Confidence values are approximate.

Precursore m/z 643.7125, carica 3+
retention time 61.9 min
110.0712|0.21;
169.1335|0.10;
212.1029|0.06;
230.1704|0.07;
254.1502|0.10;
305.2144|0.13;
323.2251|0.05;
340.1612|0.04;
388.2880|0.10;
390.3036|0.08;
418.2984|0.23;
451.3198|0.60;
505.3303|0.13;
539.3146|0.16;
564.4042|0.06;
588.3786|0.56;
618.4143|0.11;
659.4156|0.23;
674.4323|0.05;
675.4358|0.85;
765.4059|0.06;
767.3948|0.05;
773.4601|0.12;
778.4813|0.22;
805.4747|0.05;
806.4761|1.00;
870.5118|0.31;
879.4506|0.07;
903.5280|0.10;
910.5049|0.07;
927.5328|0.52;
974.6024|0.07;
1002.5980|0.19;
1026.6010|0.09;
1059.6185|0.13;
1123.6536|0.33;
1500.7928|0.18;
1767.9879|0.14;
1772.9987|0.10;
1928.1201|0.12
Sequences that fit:
1. (+304.21)-ISLGMPVGPNAHK(+304.21): 99%
Chemical formula: C74[13C]14H147N19[15N]4O22S
Calculated mass: 1928.1163 Da
Share of listed intensity explained: 83%
Bonds covered: 12 of 12
From protein: Splicing factor 3b, subunit 2 (Predicted), isoform CRA_a (Sf3b2, A6HZ38)
Residues: 598-610
Organism: Rattus norvegicus
Ions assigned: 110.07 immonium H, 212.10 internal PN, 254.15 internal PVG, 305.21 tag ion, 340.16 internal GPNA, 390.30 a1, 418.30 b1, 451.32 y1, 505.33 b2, 588.38 y2, 618.41 b3, 659.42 y3, 675.44 b4, 773.46 y4, 778.48 a5, 806.48 b5, 870.51 y5, 903.53 b6, 910.50 y6-NH3, 927.53 y6, 974.60 a7, 1002.60 b7, 1026.60 y7, 1059.62 b8, 1123.65 y8

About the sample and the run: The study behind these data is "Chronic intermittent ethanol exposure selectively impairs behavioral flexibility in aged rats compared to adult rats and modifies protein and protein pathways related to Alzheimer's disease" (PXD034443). This one is from Rattus norvegicus. The sample: material: hippocampus; time: young adult (8 weeks old at start); tmt mix: ethanol gavage and water gavage rats; fraction: 19. The peptides come from proteins digested with trypsin. For these measurements the instrument was Q Exactive HF.